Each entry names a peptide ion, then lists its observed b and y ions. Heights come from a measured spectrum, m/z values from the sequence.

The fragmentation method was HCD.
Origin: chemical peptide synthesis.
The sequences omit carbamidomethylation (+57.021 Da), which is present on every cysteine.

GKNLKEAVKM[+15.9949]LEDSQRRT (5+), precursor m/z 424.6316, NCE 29
120.066	6	y1
186.124	36	b2
271.176	4	b5++
276.167	4	y2
280.667	2	y4++
300.167	24	b3
324.183	88	y5++
335.509	2	y8+++
335.698	10	b6++
371.216	8	b7++
372.546	6	b10+++
381.696	35	y6++
384.521	3	y9+++
413.251	26	b4
420.751	6	b8++
427.219	21	y10+++
446.218	69	y7++
460.242	11	y11+++
483.921	25	y12+++
484.798	5	b9++
491.597	5	b13+++
502.760	100	y8++
526.935	25	y13+++
541.346	7	b5
558.316	4	b10++
569.633	9	y14+++
576.277	39	y9++
607.328	6	y15+++
640.325	17	y10++
647.358	2	y5
670.388	3	b6
689.859	4	y11++
725.378	3	y12++
741.425	7	b7
789.899	2	y13++
840.494	7	b8

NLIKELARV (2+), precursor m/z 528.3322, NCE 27
228.134	70	b2
274.187	4	y2
341.218	40	b3
345.224	8	y3
358.227	12	y6++
414.769	44	y7++
458.309	16	y4
469.793	21	b8++
471.311	16	y8++
587.351	59	y5
598.356	7	b5
711.440	4	b6
715.446	100	y6
782.477	1	b7
828.530	53	y7

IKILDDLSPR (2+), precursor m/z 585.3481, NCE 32
175.119	10	y1
242.186	25	b2
272.172	4	y2
355.270	16	b3
359.204	4	y3
468.354	2	b4
472.288	21	y4
528.806	34	y9++
587.315	21	y5
698.408	2	b6
702.342	29	y6
815.426	70	y7
928.510	100	y8
1056.605	5	y9

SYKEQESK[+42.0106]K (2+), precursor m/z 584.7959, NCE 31
147.113	27	y1
251.103	5	b2
317.218	22	y2
404.250	10	y3
459.748	100	y7++
508.240	19	b4
541.280	26	y8++
636.299	6	b5
661.352	40	y5
790.394	97	y6
852.373	7	b7
918.489	62	y7

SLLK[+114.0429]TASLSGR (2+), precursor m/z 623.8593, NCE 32
175.119	4	y1
201.123	27	b2
232.140	4	y2
314.207	4	b3
319.172	10	y3
432.257	6	y4
467.259	19	y8++
519.289	17	y5
523.801	24	y9++
556.345	5	b4
580.343	2	y10++
590.326	34	y6
657.393	2	b5
691.373	100	y7
728.430	1	b6
933.511	43	y8
1046.595	21	y9

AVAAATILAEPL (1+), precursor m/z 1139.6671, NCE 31
229.155	40	y2
242.150	37	b3
313.187	43	b4
384.224	46	b5
485.272	100	b6
598.356	77	b7
711.440	80	b8
782.477	40	b9

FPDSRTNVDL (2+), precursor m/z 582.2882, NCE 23
132.102	6	y1
245.128	10	b2
247.129	23	y2
360.155	3	b3
459.227	26	b8++
508.754	100	y9++
516.741	91	b9++
603.289	4	b5
804.421	7	y7
818.379	6	b7
917.448	27	b8
919.448	39	y8
1016.501	21	y9
1032.474	11	b9

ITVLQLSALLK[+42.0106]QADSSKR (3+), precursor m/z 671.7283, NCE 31
175.119	12	y1
215.139	39	b2
303.214	2	y2
314.207	17	b3
390.246	4	y3
427.292	4	b4
477.278	26	y4
481.257	10	y8++
537.799	13	y9++
555.350	9	b5
592.305	15	y5
594.341	18	y10++
629.859	15	y11++
663.342	33	y6
668.434	3	b6
673.375	59	y12++
729.917	78	y13++
791.401	54	y7
793.947	79	y14++
826.503	1	b8
850.489	100	y15++
900.023	68	y16++
939.587	2	b9
950.547	36	y17++
961.506	61	y8
1074.590	49	y9
1187.674	29	y10
1258.711	16	y11
1345.743	32	y12
1458.828	10	y13
1586.886	2	y14

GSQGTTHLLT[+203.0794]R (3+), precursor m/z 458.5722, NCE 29
145.061	100	b2
175.119	20	y1
273.119	7	b3
421.740	26	y5++
479.246	11	y2
551.299	88	y8++
592.330	49	y3
615.328	7	y9++
705.414	55	y4
842.473	34	y5